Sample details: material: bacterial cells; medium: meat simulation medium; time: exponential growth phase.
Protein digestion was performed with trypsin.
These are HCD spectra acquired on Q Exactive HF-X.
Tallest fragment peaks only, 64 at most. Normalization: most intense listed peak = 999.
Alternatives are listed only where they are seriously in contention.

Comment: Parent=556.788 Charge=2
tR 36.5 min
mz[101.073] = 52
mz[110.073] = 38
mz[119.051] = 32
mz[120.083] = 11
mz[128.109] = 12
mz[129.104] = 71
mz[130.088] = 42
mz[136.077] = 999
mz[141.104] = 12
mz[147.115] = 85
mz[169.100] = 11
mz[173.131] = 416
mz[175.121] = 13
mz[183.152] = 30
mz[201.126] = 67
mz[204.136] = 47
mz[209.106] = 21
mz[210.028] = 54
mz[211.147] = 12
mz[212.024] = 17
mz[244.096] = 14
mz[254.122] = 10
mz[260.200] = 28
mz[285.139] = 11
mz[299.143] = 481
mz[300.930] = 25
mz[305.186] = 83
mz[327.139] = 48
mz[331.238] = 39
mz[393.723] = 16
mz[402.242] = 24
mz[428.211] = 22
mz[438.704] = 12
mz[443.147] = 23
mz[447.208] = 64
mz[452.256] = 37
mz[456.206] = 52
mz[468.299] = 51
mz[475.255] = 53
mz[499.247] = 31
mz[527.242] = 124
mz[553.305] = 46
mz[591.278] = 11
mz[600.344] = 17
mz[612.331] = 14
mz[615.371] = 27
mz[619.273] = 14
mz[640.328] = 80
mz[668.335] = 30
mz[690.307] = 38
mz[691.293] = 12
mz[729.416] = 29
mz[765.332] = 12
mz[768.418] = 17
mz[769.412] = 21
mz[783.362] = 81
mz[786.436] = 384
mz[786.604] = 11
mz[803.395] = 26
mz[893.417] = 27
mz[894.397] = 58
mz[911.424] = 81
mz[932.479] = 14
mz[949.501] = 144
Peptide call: YYGNFHALK
Estimated confidence: 99%
Could also be: -
Molecular formula: C54H73N13O13 | Share of listed intensity explained: 59% | Observed mass: 1111.561 Da | Residues the ladder does not order: none
Fragment ions: imm. H (110.073), imm. F (120.083), y1-18 (129.104), y1-17 (130.088), imm. Y (136.077), y1 (147.115), internal-HA (209.106), y2 (260.200), internal-FH (285.139), a2 (299.143), b2 (327.139), y3 (331.238), y7^2+ (393.723), internal-GNFH (456.206), y4 (468.299), y8^2+ (475.255), y5 (615.371), y6 (729.416), y7-17 (769.412), y7 (786.436), y8-17 (932.479), y8 (949.501)
Apparently also in the isolation window: SLQDDTFTGK (2+, m/z 556.27): b2 (201.126), y2 (204.136), y3 (305.186), y4 (452.256), y5 (553.305), y6 (668.335), y7 (783.362), y8 (911.424)